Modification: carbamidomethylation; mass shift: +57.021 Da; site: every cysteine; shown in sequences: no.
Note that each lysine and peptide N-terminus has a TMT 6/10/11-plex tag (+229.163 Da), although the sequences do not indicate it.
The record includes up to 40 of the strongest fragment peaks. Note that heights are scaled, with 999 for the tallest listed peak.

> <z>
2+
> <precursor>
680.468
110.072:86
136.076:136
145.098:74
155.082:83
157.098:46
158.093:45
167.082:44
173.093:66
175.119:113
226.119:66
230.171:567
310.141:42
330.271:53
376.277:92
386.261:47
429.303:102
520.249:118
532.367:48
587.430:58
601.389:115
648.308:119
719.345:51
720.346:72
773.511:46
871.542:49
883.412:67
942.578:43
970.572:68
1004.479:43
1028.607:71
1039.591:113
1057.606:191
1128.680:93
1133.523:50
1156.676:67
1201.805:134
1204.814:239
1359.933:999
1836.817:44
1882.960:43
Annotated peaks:
- y1 +K, 376.277
- y3 +GV, 532.367
- y6 +AAV, 773.511
- b1 +K, 587.430
- precursor, 1359.933
- intact tag, 230.171
Putative peptide: KAAVGVK
Match confidence: high, 90%
Modifications: only the fixed ones | Matched intensity: 39% | Backbone bonds with an ion: 3 of 6 | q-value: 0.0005 | Neutral mass: 1358.921 Da

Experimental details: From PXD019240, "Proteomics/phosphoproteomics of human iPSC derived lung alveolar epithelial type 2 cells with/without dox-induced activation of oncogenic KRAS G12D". Taxonomy: Homo sapiens. Recorded for this sample: strain: iPSC line with NKX2-1 GFP and SFTPC tdTomato reporters; material: iPSC-derived alveolar epithelial type 2 cells; genotype: doxycycline-inducible KRAS G12D in AAVS1; extract: whole proteome; tmt mix: doxycycline vs vehicle. The digesting enzyme was trypsin. Instrument: Q Exactive HF-X. Peaks come from MaxQuant's processed lists, in which most multiply charged fragments are given as 1+.